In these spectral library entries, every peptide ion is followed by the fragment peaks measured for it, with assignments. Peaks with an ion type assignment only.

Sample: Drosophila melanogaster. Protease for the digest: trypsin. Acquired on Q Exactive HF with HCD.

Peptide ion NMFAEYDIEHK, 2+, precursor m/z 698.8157
m=102.056 h=7 E immonium; m=104.053 h=14 M immonium; m=110.072 h=29 H immonium; m=120.081 h=55 F immonium; m=129.103 h=29 y1-H2O; m=130.086 h=10 y1-NH3;
m=136.076 h=100 Y immonium; m=147.113 h=19 y1; m=201.087 h=6 internal AE; m=218.096 h=57 a2; m=229.064 h=8 b2-NH3; m=246.091 h=36 b2;
m=249.099 h=5 internal EH-H2O; m=266.162 h=16 y2-H2O; m=267.109 h=8 internal EH; m=284.172 h=32 y2; m=376.131 h=7 b3-NH3; m=393.159 h=27 b3;
m=395.203 h=10 y3-H2O; m=413.215 h=11 y3; m=479.176 h=5 internal AEYD; m=526.299 h=13 y4; m=641.328 h=9 y5; m=804.391 h=15 y6;
m=915.418 h=5 y7-H2O; m=933.432 h=15 y7; m=1004.469 h=27 y8; m=1151.537 h=21 y9
Confidence: near certain, 99%

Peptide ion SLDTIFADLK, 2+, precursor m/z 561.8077
m=120.081 h=26 F immonium; m=129.102 h=13 y1-H2O; m=130.086 h=3 y1-NH3; m=147.113 h=10 y1; m=173.129 h=100 a2; m=183.113 h=2 b2-H2O;
m=187.144 h=4 internal TI-CO; m=189.087 h=2 internal DT-CO; m=191.118 h=1 internal FA-CO; m=199.072 h=2 internal DT-H2O; m=201.123 h=26 b2; m=215.139 h=3 internal TI;
m=217.082 h=7 internal DT; m=219.113 h=3 internal FA; m=229.118 h=5 internal LD; m=233.165 h=3 internal IF-CO; m=242.186 h=2 y2-H2O; m=260.197 h=17 y2;
m=261.160 h=2 internal IF; m=298.140 h=1 b3-H2O; m=312.155 h=10 internal LDT-H2O; m=316.151 h=6 b3; m=330.166 h=6 internal LDT; m=334.140 h=14 internal FAD;
m=362.207 h=1 internal TIF; m=375.224 h=7 y3; m=399.186 h=5 b4-H2O; m=417.200 h=3 b4; m=446.262 h=8 y4; m=477.236 h=3 internal DTIF;
m=593.330 h=18 y5; m=706.414 h=5 y6; m=807.463 h=6 y7; m=904.479 h=3 y8-H2O; m=922.489 h=18 y8
Confidence: near certain, 99%

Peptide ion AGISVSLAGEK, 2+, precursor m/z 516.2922
m=101.071 h=16 a2; m=102.055 h=10 E immonium; m=129.066 h=15 b2; m=129.102 h=64 y1-H2O; m=130.086 h=21 y1-NH3; m=147.113 h=35 y1;
m=242.150 h=14 b3; m=256.130 h=8 internal SVS-H2O; m=258.146 h=14 y2-H2O; m=274.140 h=8 internal SVS; m=276.154 h=7 y2; m=311.172 h=15 b4-H2O;
m=315.169 h=6 y3-H2O; m=329.183 h=10 b4; m=333.177 h=34 y3; m=404.215 h=34 y4; m=604.331 h=64 y6; m=703.399 h=34 y7;
m=772.422 h=7 y8-H2O; m=790.431 h=100 y8; m=960.542 h=6 y10
Confidence: near certain, 99%